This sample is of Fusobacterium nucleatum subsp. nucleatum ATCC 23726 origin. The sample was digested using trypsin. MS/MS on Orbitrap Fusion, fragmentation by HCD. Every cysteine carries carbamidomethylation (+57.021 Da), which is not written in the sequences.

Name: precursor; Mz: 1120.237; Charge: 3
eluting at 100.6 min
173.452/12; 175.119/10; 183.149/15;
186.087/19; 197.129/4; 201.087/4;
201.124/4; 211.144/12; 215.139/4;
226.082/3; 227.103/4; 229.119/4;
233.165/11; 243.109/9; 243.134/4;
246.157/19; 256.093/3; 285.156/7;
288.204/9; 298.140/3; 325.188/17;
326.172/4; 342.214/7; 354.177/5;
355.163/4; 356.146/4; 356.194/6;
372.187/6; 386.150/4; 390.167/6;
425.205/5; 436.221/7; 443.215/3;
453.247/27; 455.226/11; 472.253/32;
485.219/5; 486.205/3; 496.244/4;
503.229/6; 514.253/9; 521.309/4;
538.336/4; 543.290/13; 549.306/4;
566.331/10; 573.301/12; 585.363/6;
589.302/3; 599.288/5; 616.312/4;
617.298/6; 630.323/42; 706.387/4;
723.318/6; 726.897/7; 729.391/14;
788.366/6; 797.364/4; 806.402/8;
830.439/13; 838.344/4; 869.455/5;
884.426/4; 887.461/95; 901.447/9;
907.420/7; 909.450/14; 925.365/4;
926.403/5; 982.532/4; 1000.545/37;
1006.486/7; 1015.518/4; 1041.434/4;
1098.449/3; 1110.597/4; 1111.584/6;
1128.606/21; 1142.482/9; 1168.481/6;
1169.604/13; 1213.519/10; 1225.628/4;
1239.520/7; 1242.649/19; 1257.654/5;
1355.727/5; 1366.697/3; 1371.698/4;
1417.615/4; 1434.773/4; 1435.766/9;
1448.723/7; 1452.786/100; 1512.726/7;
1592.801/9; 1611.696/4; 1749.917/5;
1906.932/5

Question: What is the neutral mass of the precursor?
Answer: Using (m/z − 1.00728) × 3, the mass is 3357.689 Da.

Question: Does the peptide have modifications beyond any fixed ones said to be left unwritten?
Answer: Negative.

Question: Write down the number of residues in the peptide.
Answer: Number of residues: 32.

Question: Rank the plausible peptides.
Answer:
  ANVSMLDGIKVENYGSEVPLNQIGTVSAPEAR	confident

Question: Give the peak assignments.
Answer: 1452.786 -> y14 | 887.461 -> y9 | 630.323 -> y6 | 1000.545 -> y10 | 472.253 -> y4 | 453.247 -> internal PLNQ | 1128.606 -> b11 | 1242.649 -> y12 | 186.087 -> b2 | 246.157 -> y2 | 325.188 -> internal PLN | 183.149 -> internal PL-CO | 729.391 -> y7 | 830.439 -> y8 | 543.290 -> y5 | 211.144 -> internal PL | 455.226 -> y4-NH3 | 175.119 -> y1 | 566.331 -> internal PLNQI | 243.109 -> internal NQ | 1592.801 -> b31 2+ | 1435.766 -> y14-NH3 | 901.447 -> b9 | 285.156 -> b3 | 726.897 -> y14 2+ | 1111.584 -> b11-NH3 | 503.229 -> b5 | 372.187 -> b4 | 788.366 -> b8 | 356.194 -> y7-H2O 2+ | 1257.654 -> b12 | 1355.727 -> y13 | 485.219 -> b5-H2O | 599.288 -> b6-NH3 | 869.455 -> y9-H2O | 354.177 -> b4-H2O | 1749.917 -> y17-H2O | 1906.932 -> b18 | 1371.698 -> b13 | 1110.597 -> b11-H2O | 616.312 -> b6 | 884.426 -> b9-NH3 | 355.163 -> b4-NH3 | 982.532 -> y10-H2O | 1434.773 -> y14-H2O | 201.087 -> internal EA | 229.119 -> internal LD | 197.129 -> internal VP | 201.124 -> internal TV | 326.172 -> internal EVP | 227.103 -> internal PE | 1225.628 -> y12-NH3 | 298.140 -> internal APE | 486.205 -> b5-NH3